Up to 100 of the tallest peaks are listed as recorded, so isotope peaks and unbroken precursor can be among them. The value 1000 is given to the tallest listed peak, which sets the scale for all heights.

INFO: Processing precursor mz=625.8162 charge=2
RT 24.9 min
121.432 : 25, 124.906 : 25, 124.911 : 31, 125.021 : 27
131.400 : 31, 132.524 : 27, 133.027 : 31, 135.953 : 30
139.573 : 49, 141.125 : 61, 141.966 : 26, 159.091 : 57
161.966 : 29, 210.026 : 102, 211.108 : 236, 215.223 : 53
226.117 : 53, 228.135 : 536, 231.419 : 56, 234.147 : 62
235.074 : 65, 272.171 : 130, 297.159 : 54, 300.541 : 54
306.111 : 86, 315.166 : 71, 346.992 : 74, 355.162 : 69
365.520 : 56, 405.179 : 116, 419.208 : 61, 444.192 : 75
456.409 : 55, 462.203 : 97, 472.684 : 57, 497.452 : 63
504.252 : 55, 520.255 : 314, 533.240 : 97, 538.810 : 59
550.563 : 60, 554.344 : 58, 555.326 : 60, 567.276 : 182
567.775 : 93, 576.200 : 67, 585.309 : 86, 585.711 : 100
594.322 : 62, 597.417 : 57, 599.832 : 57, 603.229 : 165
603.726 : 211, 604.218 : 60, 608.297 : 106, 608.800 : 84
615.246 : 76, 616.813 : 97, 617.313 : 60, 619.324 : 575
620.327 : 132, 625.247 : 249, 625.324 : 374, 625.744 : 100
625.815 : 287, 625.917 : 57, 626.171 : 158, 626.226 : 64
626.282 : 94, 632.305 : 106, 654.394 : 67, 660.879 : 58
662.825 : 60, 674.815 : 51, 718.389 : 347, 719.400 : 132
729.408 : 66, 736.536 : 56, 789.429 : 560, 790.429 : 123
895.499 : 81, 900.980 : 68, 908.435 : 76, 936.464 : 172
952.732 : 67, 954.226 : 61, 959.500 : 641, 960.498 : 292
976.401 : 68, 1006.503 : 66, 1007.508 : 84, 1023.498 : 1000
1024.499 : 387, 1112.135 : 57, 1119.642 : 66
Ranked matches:
1. VQSM(+15.99)AVVTM(+15.99)PR (99%)
Formula: C51H91N15O17S2 | Error: +1.6 ppm | Matched intensity: 60% | Bonds covered: 8 of 10 | Source protein: Heat-inducible transcription repressor HrcA (hrcA, Q3ZYU9) | Protein positions: 117-127 | Precursor neutral mass: 1249.618 Da | Order not shown by the fragments: V1-Q2, P10-R11
What each peak is:
272.171  y2 +PR
419.208  y3 +M(+15.99)
520.255  y4 +T
619.324  y5 +V
718.389  y6 +V
789.429  y7 +A
936.464  y8 +M(+15.99)
1023.498  y9 +S
228.135  b2 +VQ
315.166  b3 +S
462.203  b4 +M(+15.99)
533.240  b5 +A
632.305  b6 +V
555.326  y5-64
654.394  y6-64
959.500  y9-64
567.276  y10-18(2+)
211.108  b2-17
297.159  b3-18
444.192  b4-18
616.813  parent-18(2+)
625.815  parent(2+)
235.074  internal SM(+15.99)
306.111  internal SM(+15.99)A
405.179  internal SM(+15.99)AV
567.775  y10-18(2+) 13C
617.313  parent-18(2+) 13C
620.327  y5 13C
790.429  y7 13C
960.498  y9-64 13C
1024.499  y9 13C

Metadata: The sample material stems from Dehalococcoides mccartyi CBDB1. The proteins had been digested by trypsin.